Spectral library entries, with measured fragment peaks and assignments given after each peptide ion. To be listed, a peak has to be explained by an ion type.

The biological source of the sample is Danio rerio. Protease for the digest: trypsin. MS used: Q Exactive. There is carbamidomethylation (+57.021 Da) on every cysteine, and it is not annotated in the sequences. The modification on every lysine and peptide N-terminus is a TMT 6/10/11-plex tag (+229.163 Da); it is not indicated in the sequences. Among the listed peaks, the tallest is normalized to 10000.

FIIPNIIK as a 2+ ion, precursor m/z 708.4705
120.081 : 515 imm(F)
212.103 : 2535 internal PN
230.170 : 10000 cleaved tag
325.187 : 2636 internal IPN
349.244 : 2274 a1
376.276 : 6367 y1
377.240 : 7864 b1
438.272 : 516 internal IIPN
462.328 : 2204 a2
489.360 : 1926 y2
490.324 : 7512 b2
575.414 : 586 a3
602.444 : 970 y3
603.408 : 3113 b3
813.541 : 5778 y5
926.624 : 723 y6
Probability: 99%

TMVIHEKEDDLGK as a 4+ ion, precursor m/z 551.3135
104.053 : 219 imm(M)
110.072 : 10000 imm(H)
230.171 : 7139 cleaved tag
267.110 : 508 internal HE
331.218 : 1783 b1
376.277 : 1449 y1
406.240 : 501 b5 2+
433.297 : 2856 y2
434.264 : 900 a2
444.250 : 321 b2-H2O
462.259 : 5877 b2
470.760 : 244 b6 2+
487.309 : 809 internal EK
533.334 : 1780 a3
546.383 : 1943 y3
561.328 : 7879 b3
602.336 : 487 internal KED
631.871 : 1098 y7 2+
661.411 : 1156 y4
674.412 : 4889 b4
687.388 : 516 y8-H2O 2+
696.395 : 1024 y8 2+
717.365 : 683 internal KEDD
731.380 : 608 internal EKED
764.922 : 603 y9 2+
776.437 : 605 y5
905.479 : 472 y6
Probability: 99%

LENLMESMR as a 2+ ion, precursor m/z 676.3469
102.056 : 2821 imm(E)
104.053 : 963 imm(M)
158.092 : 1995 y1-NH3
175.119 : 4354 y1
230.170 : 10000 cleaved tag
343.255 : 788 b1
586.339 : 2408 b3
699.425 : 2282 b4
880.399 : 1138 y7
Probability: 98%